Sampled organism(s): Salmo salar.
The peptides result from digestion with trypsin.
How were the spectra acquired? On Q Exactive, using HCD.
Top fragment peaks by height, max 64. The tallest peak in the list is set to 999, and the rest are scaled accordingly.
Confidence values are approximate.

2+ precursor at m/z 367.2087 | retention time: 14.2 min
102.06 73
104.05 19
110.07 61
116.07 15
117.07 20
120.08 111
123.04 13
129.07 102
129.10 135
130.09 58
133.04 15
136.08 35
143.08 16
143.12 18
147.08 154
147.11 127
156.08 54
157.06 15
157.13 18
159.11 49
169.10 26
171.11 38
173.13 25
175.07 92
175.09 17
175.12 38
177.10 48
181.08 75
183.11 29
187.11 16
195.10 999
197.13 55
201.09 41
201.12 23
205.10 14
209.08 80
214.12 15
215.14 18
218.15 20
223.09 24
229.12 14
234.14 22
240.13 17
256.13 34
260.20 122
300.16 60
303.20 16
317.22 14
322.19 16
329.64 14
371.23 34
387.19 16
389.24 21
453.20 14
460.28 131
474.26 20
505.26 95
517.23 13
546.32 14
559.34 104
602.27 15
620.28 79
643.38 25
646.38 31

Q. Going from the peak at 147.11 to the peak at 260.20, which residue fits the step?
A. Gap: 113.09 | Match: leucine or isoleucine (L/I) | Residue mass: 113.08

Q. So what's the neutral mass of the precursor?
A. 732.403 Da, from (m/z − 1.00728) × 2.

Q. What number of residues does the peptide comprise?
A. Residue count: 7.

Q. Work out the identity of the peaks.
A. imm(E) 102.06, y1-H2O 129.10, y1-NH3 130.09, a2 147.08, y1 147.11, b2-H2O 157.06, b2 175.07, b3-H2O 256.13, y2 260.20, int. VAE 300.16, y3-H2O 371.23, int. SVAE 387.19, y3 389.24, y4 460.28, y5 559.34, y6 646.38

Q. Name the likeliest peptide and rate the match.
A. SSVAELK [very strong]